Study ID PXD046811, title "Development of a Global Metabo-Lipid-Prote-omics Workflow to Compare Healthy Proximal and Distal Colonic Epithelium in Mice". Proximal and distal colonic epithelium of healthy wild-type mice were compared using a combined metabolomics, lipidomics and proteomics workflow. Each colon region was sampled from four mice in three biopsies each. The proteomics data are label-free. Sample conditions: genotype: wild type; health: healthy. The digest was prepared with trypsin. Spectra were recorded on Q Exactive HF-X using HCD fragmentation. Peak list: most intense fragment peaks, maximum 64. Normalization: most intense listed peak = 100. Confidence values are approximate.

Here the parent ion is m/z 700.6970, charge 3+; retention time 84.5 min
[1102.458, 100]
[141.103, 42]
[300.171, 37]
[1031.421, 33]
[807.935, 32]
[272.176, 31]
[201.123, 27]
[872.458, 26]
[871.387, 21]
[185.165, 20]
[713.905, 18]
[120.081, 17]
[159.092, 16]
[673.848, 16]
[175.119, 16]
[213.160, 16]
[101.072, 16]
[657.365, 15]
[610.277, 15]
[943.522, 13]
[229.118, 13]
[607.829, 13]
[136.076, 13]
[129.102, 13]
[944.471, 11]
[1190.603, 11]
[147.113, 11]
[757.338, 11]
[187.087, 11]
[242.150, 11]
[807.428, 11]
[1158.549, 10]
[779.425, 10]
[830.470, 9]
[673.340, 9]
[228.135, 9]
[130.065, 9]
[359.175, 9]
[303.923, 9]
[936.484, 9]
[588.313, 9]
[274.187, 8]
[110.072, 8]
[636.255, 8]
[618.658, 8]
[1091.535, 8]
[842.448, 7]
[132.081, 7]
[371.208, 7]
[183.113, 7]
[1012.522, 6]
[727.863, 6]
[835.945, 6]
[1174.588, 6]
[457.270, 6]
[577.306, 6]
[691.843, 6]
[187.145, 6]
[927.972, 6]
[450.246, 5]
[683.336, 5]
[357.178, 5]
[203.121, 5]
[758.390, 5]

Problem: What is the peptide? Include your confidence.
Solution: DLQEGMLVVSDVGTRPEVR
How sure: firm
Competing matches: none in contention

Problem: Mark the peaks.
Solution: 101.07 -> imm Q | 175.12 -> y1 | 201.12 -> a2 | 229.12 -> b2 | 274.19 -> y2 | 357.18 -> b3 | 457.27 -> y8^2 | 607.83 -> y11^2 | 657.37 -> y12^2 | 713.91 -> y13^2 | 779.43 -> y14^2 | 807.94 -> y15^2 | 872.46 -> y16^2 | 927.97 -> y17-NH3^2 | 936.48 -> y17^2
Apparently also in the isolation window: LWAC[Carbamidomethyl]NFC[Carbamidomethyl]FQR [z=2] - 300.17 -> b2 | 371.21 -> b3 | 450.25 -> y3 | 610.28 -> y4 | 871.39 -> y6 | 1031.42 -> y7 | 1102.46 -> y8